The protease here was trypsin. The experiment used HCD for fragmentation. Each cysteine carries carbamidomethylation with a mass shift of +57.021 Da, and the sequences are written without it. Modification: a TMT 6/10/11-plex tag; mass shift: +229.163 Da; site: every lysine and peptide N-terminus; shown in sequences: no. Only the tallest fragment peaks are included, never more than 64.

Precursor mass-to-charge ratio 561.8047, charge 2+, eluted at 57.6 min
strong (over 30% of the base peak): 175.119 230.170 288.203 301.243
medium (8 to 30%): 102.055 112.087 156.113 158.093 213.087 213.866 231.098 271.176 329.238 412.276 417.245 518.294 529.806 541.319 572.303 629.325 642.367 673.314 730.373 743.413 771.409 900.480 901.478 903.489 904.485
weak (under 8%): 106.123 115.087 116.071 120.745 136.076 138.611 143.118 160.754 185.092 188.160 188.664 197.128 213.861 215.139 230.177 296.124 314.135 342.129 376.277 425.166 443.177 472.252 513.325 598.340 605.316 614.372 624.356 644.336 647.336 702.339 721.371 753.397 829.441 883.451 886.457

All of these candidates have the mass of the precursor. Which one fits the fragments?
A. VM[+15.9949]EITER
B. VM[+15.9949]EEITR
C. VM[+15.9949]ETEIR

Selected: C, VM[+15.9949]ETEIR.

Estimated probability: 0.98
Assigned peaks: 102.055 Imm-E | 112.087 Imm-R-NH3 | 158.093 y1-NH3 | 175.119 y1 | 213.087 internal ET-H2O | 230.170 tag ion | 231.098 internal ET | 271.176 y2-NH3 | 288.203 y2 | 301.243 a1 | 329.238 b1 | 412.276 b2-CH4SO | 417.245 y3 | 518.294 y4 | 529.806 parent-CH4SO++ | 541.319 b3-CH4SO | 605.316 b3 | 629.325 y5-H2O | 642.367 b4-CH4SO | 647.336 y5 | 730.373 y6-CH4SO | 771.409 b5-CH4SO